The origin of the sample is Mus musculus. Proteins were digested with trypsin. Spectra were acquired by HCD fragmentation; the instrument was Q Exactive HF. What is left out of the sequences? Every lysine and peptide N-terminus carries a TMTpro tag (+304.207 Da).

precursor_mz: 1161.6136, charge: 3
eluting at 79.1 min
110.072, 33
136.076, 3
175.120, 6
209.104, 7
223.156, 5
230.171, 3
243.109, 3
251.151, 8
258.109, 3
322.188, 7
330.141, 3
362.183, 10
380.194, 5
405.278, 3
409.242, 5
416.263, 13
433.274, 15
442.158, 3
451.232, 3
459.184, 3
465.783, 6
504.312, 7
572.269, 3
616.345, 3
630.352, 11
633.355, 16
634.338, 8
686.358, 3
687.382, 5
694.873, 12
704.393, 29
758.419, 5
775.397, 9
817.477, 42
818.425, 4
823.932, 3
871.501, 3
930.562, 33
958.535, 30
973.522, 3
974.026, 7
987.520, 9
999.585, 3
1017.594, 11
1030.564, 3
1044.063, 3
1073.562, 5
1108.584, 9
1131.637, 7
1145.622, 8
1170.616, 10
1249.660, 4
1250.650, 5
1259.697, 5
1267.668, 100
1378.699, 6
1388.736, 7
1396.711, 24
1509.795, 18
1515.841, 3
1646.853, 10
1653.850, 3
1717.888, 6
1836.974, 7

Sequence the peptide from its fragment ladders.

Precursor neutral mass is 3481.819 Da (m/z 1161.6136, charge state 3+).

The y series is read from the C-terminus and starts from water plus a proton (19.018):
y1 175.120: +156.102 = R
y? 416.263: +241.143 = tentatively L/I + Q, order unknown
y? 616.345: +200.082 = tentatively A + E, order unknown
y? 687.382: +71.037 = A
y? 758.419: +71.037 = A
y? 871.501: +113.082 = L/I
y? 958.535: +87.034 = S
y? 1073.562: +115.027 = D
y? 1170.616: +97.054 = P
y? 1267.668: +97.052 = P
y? 1396.711: +129.043 = E
y? 1509.795: +113.084 = L/I
y? 1646.853: +137.058 = H
y? 1717.888: +71.035 = A
Taking the last y ion from MH+ leaves 1764.94 = an open gap

We read the b series from the N-terminus, starting from a proton (1.007):
b1 433.274: +432.267 = Q with the terminal +304.21
b2 504.312: +71.038 = A
b3 633.355: +129.043 = E
b4 704.393: +71.038 = A
b5 817.477: +113.084 = L/I
b6 930.562: +113.085 = L/I
b7 1017.594: +87.032 = S
b8 1131.637: +114.043 = N
b9 1259.697: +128.060 = Q
b10 1388.736: +129.039 = E
b? 1836.974: +448.238 = an open gap

The complement of y 1717.888 lies 377.21 from b 1388.736: an open gap

Result: QAEALLSNQE<377.21>AHLEPPDSLAA<200.082><241.143>R, incomplete where a mass is shown. Mass does not tell L from I, so L stands for either.

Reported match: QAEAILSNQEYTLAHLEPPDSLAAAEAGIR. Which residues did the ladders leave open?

377.21: YTL, 377.195 by calculation
200.082: AE, 200.080 by calculation
241.143: AGI, 241.143 by calculation
Its calculated mass is 3481.801 Da, and the precursor gives 3481.819.

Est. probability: 0.99
Interpreted peaks: 110.072 -> Imm-H, 136.076 -> Imm-Y, 175.120 -> y1, 209.104 -> int(AH), 223.156 -> int(HL-CO), 243.109 -> int(NQ), 251.151 -> int(HL), 258.109 -> int(QE), 322.188 -> int(LAH), 330.141 -> int(SNQ), 362.183 -> int(HLE-H2O), 380.194 -> int(HLE), 405.278 -> a1, 416.263 -> y4, 433.274 -> b1, 451.232 -> int(AHLE), 459.184 -> int(SNQE), 504.312 -> b2, 616.345 -> y6, 633.355 -> b3, 634.338 -> y13++, 687.382 -> y7, 704.393 -> b4, 758.419 -> y8, 817.477 -> b5, 823.932 -> y16++, 871.501 -> y9, 930.562 -> b6, 958.535 -> y10, 987.520 -> b15++, 999.585 -> b7-H2O, 1017.594 -> b7, 1044.063 -> b16++, 1073.562 -> y11, 1108.584 -> b17++, 1131.637 -> b8, 1170.616 -> y12, 1249.660 -> y13-H2O, 1250.650 -> y13-NH3, 1259.697 -> b9, 1267.668 -> y13, 1378.699 -> y14-H2O, 1388.736 -> b10, 1396.711 -> y14, 1509.795 -> y15, 1646.853 -> y16, 1717.888 -> y17, 1836.974 -> b14